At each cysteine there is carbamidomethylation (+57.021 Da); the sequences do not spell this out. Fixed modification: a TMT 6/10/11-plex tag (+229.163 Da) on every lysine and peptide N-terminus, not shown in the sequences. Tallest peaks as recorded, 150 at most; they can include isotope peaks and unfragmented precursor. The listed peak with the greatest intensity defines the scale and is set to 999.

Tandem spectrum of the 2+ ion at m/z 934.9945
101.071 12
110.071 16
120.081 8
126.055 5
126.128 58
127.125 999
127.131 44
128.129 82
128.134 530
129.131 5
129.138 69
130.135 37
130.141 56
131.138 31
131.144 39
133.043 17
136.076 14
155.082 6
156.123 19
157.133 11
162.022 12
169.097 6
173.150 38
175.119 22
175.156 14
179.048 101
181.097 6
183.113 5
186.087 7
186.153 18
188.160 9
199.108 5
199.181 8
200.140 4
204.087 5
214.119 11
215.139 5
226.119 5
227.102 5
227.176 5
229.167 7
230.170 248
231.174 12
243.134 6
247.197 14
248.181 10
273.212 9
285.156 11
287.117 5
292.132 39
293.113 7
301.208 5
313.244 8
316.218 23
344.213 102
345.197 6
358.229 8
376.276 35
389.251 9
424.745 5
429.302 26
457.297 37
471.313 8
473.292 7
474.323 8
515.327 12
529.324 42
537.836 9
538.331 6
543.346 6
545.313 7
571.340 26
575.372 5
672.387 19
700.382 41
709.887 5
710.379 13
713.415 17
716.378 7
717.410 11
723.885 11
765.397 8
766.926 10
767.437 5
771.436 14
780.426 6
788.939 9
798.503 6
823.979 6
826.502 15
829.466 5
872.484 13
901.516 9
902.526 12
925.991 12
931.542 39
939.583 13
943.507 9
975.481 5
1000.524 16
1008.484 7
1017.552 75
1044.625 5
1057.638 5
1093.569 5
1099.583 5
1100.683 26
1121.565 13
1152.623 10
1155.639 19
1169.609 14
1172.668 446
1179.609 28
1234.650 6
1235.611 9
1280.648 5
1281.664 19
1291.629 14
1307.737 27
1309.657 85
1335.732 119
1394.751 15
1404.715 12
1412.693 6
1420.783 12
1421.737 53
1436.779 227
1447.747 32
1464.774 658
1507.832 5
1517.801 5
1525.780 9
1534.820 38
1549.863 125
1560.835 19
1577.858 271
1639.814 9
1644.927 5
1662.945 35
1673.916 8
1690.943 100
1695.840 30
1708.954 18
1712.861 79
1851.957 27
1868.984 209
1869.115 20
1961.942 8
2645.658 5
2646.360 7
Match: NLNEKDYELLC (near certain, 99%)
PTMs: only the fixed ones; Calculated mass: 1867.9755 Da; Share of listed intensity explained: 80%; Cleavages seen: 10 of 10; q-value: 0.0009; Protein: Serotransferrin (TF, P02787); Position in protein: 572-582; Peptide ends: one end was not made by the enzyme; Order not fixed by the main ion series: none
Peak assignments: 126.128 (reporter ion); 127.125 (reporter ion); 127.131 (reporter ion); 128.129 (reporter ion); 128.134 (reporter ion); 129.131 (reporter ion); 129.138 (reporter ion); 130.135 (reporter ion); 130.141 (reporter ion); 131.138 (reporter ion); 131.144 (reporter ion); 133.043 (immonium C(cam)); 136.076 (immonium Y); 179.048 (y1); 199.181 (int. LL-CO); 215.139 (int. EL-CO); 227.176 (int. LL); 230.170 (cleaved tag); 231.174 (cleaved tag iso1); 243.134 (int. EL); 292.132 (y2); 293.113 (int. YE); 316.218 (a1); 344.213 (b1); 429.302 (a2); 457.297 (b2); 473.292 (int. KD); 529.324 (b5^2); 543.346 (a3); 571.340 (b3); 672.387 (a4); 700.382 (b4); 716.378 (int. NEKD); 723.885 (b8-H2O^2); 765.397 (int. EKDY); 780.426 (b9-H2O^2); 925.991 (p-H2O^2); 1057.638 (b5); 1155.639 (b6-NH3); 1169.609 (y7); 1172.668 (b6); 1280.648 (y8-H2O); 1307.737 (a7); 1335.732 (b7); 1412.693 (y9); 1436.779 (a8); 1447.747 (b8-NH3); 1464.774 (b8); 1525.780 (y10); 1549.863 (a9); 1560.835 (b9-NH3); 1577.858 (b9); 1662.945 (a10); 1673.916 (b10-NH3); 1690.943 (b10); 1868.984 (p)

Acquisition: Origin (species): Homo sapiens. enzyme=trypsin. Instrument = Q Exactive HF-X. These are deconvoluted peaks, so an ion of higher charge, the precursor included, can appear at its 1+ m/z.